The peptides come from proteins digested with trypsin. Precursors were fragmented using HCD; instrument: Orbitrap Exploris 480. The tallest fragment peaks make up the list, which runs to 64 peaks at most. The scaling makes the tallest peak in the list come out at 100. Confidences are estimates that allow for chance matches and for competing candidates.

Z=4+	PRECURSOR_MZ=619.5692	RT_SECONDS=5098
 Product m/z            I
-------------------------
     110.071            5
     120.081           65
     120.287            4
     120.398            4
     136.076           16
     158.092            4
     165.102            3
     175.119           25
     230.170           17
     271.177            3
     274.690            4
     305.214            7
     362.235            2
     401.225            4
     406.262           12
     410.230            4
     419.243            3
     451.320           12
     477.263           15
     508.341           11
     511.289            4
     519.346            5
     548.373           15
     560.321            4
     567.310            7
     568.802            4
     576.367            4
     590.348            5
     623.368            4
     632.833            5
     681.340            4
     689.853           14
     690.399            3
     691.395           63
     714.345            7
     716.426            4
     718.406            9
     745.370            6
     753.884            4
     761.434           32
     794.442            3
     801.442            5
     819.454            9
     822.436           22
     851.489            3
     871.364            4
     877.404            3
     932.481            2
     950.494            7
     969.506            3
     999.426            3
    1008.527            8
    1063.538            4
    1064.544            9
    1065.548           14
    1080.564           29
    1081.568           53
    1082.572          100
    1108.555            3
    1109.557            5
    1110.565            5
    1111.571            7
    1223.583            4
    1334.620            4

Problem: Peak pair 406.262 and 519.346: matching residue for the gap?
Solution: Taking the difference yields 113.084, in agreement with leucine or isoleucine (L/I), residue mass 113.084.

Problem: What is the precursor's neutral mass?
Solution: 2474.248 Da = 4 × (m/z − 1.00728).

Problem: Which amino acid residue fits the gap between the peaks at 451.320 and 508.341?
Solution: Measured gap 57.021 versus residue mass 57.021: a match to glycine (G).

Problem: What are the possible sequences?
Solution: (tmtpro)-TIGDMFQNQDRNQDGK(tmtpro) (confident, 99%)

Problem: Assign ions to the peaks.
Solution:
- 120.08: immonium F
- 305.21: whole tag
- 406.26: b1
- 451.32: y1
- 508.34: y2
- 511.29: y6²⁺
- 519.35: b2
- 548.37: a3
- 568.80: y7²⁺
- 576.37: b3
- 623.37: y3
- 632.83: y8²⁺
- 681.34: y9-NH3²⁺
- 689.85: y9²⁺
- 691.40: b4
- 745.37: y10-NH3²⁺
- 753.88: y10²⁺
- 794.44: a5
- 822.44: b5
- 969.51: b6
Probably mixed in: (tmtpro)-GDLQTMLR (2+, m/z 619.35): y1 175.12, y3 419.24, b2 477.26, b3 590.35, b4 718.41, y6 761.43, b5 819.45, b6 950.49